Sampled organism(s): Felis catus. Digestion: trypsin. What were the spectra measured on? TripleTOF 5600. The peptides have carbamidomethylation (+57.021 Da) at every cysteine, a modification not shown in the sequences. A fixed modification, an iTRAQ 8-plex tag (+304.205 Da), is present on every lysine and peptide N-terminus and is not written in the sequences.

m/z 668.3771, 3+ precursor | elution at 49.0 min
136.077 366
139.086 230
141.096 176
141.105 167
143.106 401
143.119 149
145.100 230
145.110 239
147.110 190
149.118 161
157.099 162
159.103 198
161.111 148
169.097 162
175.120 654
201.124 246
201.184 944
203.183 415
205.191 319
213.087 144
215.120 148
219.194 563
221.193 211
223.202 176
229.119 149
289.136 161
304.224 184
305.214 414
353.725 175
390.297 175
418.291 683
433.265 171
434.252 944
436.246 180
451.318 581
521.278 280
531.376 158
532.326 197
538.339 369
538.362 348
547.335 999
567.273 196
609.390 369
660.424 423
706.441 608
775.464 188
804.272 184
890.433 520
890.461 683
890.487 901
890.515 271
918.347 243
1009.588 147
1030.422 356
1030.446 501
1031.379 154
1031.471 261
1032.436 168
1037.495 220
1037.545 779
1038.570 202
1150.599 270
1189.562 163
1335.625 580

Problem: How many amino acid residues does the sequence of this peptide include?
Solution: Length: 12 residues.

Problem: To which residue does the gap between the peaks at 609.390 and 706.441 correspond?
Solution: That is a gap of 97.051, so it matches proline (P) (residue mass 97.053).

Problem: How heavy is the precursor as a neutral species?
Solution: 2002.109 Da, where the mass equals 3 times (m/z − 1.00728).

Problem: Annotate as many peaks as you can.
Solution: 451.318 is y1 +K, 609.390 is y3 +AS, 706.441 is y4 +P, 353.725 is y4^2, 434.252 is b1 +E, 547.335 is b2 +L, 660.424 is b3 +I, 775.464 is b4 +D, 890.487 is b5 +D, 1037.545 is b6 +F, 305.214 is cleaved tag

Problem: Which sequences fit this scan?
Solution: ELIDDFIFPASK (prob. 0.99)

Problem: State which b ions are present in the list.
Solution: b1, b2, b3, b4, b5 and b6.

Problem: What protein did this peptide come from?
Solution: ubiquitinyl hydrolase 1 (USP9Y, A0A0G2YAU5), residues 1466 to 1477.